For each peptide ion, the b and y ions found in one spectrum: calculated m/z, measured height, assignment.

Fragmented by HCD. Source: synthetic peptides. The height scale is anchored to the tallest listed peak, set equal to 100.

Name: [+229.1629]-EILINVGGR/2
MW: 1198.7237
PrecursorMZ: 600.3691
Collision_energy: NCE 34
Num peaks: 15
175.119 100 y1
289.162 10 y3
359.213 80 b1
388.230 13 y4
472.297 47 b2
502.273 14 y5
585.381 85 b3
615.357 25 y6
698.465 63 b4
728.441 45 y7
812.508 70 b5
841.525 70 y8
911.576 27 b6
968.598 10 b7
1025.619 19 b8

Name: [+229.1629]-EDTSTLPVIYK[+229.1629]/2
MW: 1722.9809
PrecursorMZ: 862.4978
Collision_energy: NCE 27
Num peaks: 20
359.213 13 b1
376.276 32 y1
474.240 50 b2
539.339 45 y2
575.287 12 b3
652.423 18 y3
662.319 11 b4
751.492 3 y4
763.367 27 b5
848.544 100 y5
876.451 67 b6
961.628 9 y6
973.504 3 b7
1062.676 6 y7
1072.572 14 b8
1149.708 6 y8
1185.656 13 b9
1250.756 13 y9
1348.720 4 b10
1365.783 4 y10

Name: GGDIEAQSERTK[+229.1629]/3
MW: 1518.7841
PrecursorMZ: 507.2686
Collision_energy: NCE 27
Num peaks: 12
115.050 2 b2
230.077 11 b3
317.216 1 y3^2
343.161 3 b4
381.737 1 y4^2
425.253 6 y5^2
472.204 2 b5
489.283 10 y6^2
524.801 46 y7^2
589.322 100 y8^2
645.864 15 y9^2
703.378 6 y10^2

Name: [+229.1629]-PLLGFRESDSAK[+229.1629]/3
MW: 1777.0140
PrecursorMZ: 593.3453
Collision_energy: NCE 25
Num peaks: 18
376.276 13 y1
440.307 6 b2
447.313 5 y2
457.295 9 b6^2
521.816 4 b7^2
534.345 62 y3
553.391 8 b3
565.332 3 b8^2
610.413 5 b4
613.322 7 y9^2
622.845 100 b9^2
649.372 7 y4
669.864 5 y10^2
701.880 3 b11^2
726.406 4 y11^2
736.404 6 y5
757.481 6 b5
865.446 6 y6

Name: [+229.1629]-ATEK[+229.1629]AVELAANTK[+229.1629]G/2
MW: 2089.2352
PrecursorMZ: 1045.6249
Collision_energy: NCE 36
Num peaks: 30
301.207 38 b1
402.255 34 b2
433.297 74 y2
531.298 52 b3
534.345 60 y3
594.355 24 b7^2
648.388 55 y4
650.897 33 b8^2
686.416 34 b9^2
719.425 66 y5
721.935 29 b10^2
780.480 76 y11^2
790.462 82 y6
829.480 23 b12^2
845.001 19 y12^2
888.555 69 b4
895.525 83 y13^2
903.546 75 y7
959.593 86 b5
1008.109 65 b13^2
1032.589 65 y8
1058.661 71 b6
1131.657 45 y9
1187.704 100 b7
1202.694 46 y10
1300.788 55 b8
1371.825 64 b9
1442.862 27 b10
1556.905 23 b11
1559.952 23 y11

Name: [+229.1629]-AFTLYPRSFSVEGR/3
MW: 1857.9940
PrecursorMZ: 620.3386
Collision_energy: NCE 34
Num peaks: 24
175.119 25 y1
232.140 100 y2
301.207 14 b1
361.183 3 y3
448.276 8 b2
460.251 3 y4
517.773 9 y9^2
539.816 15 b7^2
547.283 8 y5
549.323 23 b3
583.332 3 b8^2
599.304 4 y10^2
655.846 4 y11^2
656.866 4 b9^2
662.407 40 b4
694.352 6 y6
700.382 12 b10^2
706.370 4 y12^2
749.916 13 b11^2
779.904 11 y13^2
781.384 15 y7
814.438 49 b12^2
825.471 15 b5
842.948 12 b13^2